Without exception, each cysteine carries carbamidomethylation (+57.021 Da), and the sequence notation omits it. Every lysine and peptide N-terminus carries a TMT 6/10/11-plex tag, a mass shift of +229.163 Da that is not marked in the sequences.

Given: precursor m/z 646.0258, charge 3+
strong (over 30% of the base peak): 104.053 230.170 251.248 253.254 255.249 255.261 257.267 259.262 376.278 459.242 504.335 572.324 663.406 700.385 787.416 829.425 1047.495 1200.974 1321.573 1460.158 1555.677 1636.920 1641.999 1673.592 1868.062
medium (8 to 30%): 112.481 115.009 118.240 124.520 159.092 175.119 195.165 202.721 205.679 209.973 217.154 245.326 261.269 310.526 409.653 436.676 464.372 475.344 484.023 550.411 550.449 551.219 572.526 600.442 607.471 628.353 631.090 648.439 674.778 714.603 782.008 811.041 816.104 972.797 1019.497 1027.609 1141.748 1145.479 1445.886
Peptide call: DGGLQSMEILGMVK, confident, 99%
Molecular formula: C78[13C]8H148N18[15N]2O25S2; Theoretical neutral mass: 1935.0575 Da; Error: -1.0 ppm; Bonds covered: 8 of 13; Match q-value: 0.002; Taxon: Mytilus galloprovincialis; Precursor neutral mass: 1935.056 Da; Order not shown by the fragments: D1-G3, M7-E8, G11-M12
Fragment ions:
ion	m/z
imm(M)	104.053
tag ion	230.170
y(1)	376.278
b(3)	459.242
y(2)	475.344
b(4)	572.324
y(4)	663.406
b(5)	700.385
b(6)	787.416
a(8)	1019.497
b(8)	1047.495

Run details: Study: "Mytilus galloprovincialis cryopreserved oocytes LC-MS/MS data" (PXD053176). organism=Mytilus galloprovincialis. The digest was prepared with trypsin. Instrument of acquisition: LTQ Orbitrap Elite.